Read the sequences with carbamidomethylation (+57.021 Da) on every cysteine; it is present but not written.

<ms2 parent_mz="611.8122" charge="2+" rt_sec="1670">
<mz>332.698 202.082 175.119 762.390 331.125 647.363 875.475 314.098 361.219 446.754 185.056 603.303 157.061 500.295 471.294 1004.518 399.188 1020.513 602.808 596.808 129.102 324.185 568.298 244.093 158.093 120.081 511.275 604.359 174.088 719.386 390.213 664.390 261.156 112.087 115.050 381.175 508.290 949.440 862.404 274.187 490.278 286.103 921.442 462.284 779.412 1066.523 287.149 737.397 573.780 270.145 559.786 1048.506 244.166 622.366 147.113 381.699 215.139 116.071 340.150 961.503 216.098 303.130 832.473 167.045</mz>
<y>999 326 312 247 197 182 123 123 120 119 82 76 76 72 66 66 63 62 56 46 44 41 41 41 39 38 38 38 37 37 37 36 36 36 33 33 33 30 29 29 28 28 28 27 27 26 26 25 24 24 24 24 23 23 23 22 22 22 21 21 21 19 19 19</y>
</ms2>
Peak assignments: 175.12 (y1), 274.19 (y2), 361.22 (y3), 664.39 (y5), 332.70 (y5^2+), 779.41 (y6), 390.21 (y6^2+), 446.75 (y7^2+), 511.28 (y8^2+), 568.30 (y9^2+), 202.08 (b2), 331.13 (b3), 862.40 (b7), 949.44 (b8), 1048.51 (b9), 158.09 (y1-17), 500.30 (y4-17), 647.36 (y5-17), 324.19 (y5-17^2+), 762.39 (y6-17), 381.70 (y6-17^2+), 875.48 (y7-17), 1004.52 (y8-17), 559.79 (y9-17^2+), 185.06 (b2-17), 314.10 (b3-17), 174.09 (a2), 303.13 (a3), 921.44 (a8), 1020.51 (a9), 602.81 (precursor-18^2+), 603.30 (precursor-17^2+), 216.10 (NE-28 internal), 244.09 (NE internal), 490.28 (FRSV internal), 112.09 (R-17 immonium), 120.08 (F immonium)
Shortlist:
* SNELDFRSVR (secure, 99%)
Modifications: none | Formula: C51H83N17O18 | Precursor mass error: -0.3 ppm | Precursor neutral mass: 1221.610 Da | Residues whose order the peaks leave open: F6-R7

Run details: Experimental condition: run type: standard. The data were collected using HCD fragmentation. These are synthetic peptides, not a digest.